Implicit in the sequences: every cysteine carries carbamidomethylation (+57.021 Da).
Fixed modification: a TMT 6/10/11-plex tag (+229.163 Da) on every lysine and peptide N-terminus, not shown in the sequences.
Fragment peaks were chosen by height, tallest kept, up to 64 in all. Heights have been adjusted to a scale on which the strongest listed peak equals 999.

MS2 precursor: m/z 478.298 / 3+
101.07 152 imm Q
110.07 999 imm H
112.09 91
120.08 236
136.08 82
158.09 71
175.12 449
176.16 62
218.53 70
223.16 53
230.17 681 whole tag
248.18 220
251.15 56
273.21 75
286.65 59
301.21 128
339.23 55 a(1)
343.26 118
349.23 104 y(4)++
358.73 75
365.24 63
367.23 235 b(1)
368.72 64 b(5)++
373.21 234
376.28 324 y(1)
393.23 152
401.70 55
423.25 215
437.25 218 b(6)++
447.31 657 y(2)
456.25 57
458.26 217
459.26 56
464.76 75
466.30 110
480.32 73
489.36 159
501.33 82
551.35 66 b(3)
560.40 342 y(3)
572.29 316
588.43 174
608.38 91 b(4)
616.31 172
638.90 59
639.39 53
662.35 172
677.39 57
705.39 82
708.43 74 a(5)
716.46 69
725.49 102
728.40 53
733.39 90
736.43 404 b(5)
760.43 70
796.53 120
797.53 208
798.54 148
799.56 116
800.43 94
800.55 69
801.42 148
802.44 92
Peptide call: HLAGQHLAK (secure)
Theoretical neutral mass: 1431.8716 Da
Explained intensity: 43%
Bond coverage: 7 of 8
Residues the ladder does not order: L2-A3

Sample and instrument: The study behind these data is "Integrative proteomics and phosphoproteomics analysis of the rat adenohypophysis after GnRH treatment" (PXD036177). organism=Rattus norvegicus. The proteins had been digested by trypsin. Peptides were fragmented with HCD and the spectra were recorded on Q Exactive HF.